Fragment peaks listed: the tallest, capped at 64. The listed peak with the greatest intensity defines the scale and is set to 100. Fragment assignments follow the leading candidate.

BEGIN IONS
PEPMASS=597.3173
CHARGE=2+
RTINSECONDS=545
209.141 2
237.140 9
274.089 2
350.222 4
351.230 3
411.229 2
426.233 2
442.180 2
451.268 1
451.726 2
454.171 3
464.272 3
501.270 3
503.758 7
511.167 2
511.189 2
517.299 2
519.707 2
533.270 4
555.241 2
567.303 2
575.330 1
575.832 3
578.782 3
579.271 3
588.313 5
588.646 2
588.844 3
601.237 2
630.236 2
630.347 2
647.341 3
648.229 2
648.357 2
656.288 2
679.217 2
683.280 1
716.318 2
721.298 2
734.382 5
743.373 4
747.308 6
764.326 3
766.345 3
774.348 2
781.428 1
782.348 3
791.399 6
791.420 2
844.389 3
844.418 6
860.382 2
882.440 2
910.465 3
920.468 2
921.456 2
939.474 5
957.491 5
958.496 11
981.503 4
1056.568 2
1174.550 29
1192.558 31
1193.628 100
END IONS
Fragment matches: 209.141 = a2+, 350.222 = b3+, 451.268 = b4+, 588.313 = prec-H2O++, 743.373 = y6+, 781.428 = b7+, 844.418 = y7+, 910.465 = b8+, 939.474 = y8-H2O+, 957.491 = y8+, 1056.568 = y9+, 1193.628 = prec+
Candidate sequences:
1. HVITTQTEHK (90%)
Elemental formula: C51H84N16O17
Share of listed intensity explained: 41%
Cleavages seen: 6 of 9
Protein: cysteine desulfurase (CHLRE_02g146250v5, A0A2K3E3W0)
Organism: Chlamydomonas reinhardtii
Precursor neutral mass: 1192.620 Da

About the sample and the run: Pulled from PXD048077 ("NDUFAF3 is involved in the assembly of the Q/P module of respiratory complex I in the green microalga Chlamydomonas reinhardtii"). The sample analysed here came from Chlamydomonas reinhardtii. Recorded for this sample: material: purified mitochondria; extract: immunoprecipitation eluate. Proteolysis: trypsin. The instrument was Q Exactive.